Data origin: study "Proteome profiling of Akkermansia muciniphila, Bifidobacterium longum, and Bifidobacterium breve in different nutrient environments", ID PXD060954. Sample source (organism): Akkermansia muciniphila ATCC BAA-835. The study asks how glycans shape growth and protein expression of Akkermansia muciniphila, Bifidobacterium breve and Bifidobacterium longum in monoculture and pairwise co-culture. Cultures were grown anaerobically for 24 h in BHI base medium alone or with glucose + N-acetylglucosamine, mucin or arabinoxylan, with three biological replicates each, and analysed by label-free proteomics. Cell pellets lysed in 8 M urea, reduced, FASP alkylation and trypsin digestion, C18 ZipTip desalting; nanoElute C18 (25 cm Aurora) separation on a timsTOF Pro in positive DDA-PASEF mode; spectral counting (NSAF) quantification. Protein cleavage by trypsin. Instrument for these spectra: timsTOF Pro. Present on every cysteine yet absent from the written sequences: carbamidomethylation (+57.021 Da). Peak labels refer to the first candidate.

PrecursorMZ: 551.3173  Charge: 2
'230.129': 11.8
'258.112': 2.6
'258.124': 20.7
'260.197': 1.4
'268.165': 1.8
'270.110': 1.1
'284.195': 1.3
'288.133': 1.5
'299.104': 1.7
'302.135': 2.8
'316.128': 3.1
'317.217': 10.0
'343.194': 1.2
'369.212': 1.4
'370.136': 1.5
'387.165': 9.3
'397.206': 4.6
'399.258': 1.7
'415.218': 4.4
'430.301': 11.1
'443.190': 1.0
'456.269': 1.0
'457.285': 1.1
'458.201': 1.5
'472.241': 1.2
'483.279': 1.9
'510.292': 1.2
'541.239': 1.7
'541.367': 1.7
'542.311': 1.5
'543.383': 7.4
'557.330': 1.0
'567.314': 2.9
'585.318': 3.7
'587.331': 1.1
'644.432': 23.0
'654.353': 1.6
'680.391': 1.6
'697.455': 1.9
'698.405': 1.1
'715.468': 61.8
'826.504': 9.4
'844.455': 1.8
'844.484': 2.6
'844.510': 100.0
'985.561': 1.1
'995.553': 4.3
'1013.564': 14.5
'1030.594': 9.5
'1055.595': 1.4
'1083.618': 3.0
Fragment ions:
260.20	y2
317.22	y3
430.30	y4
543.38	y5
644.43	y6
715.47	y7
844.51	y8
1030.59	y9
258.12	b2
387.17	b3
458.20	b4
697.46	y7-H2O
826.50	y8-H2O
1013.56	y9-NH3
541.24	b5-H2O
230.13	a2
542.31	precursor-H2O++
284.20	internal-LLG
288.13	internal-WE-CO
302.14	internal-EAT
316.13	internal-WE
399.26	internal-ATLL
415.22	internal-EATL
Possible identities:
#1 AWEATLLGLK (prob. 99%)
Modified residues: none
Calculated monoisotopic mass: 1100.6230 Da
Error: -2.7 ppm
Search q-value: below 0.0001
Neutral mass: 1100.620 Da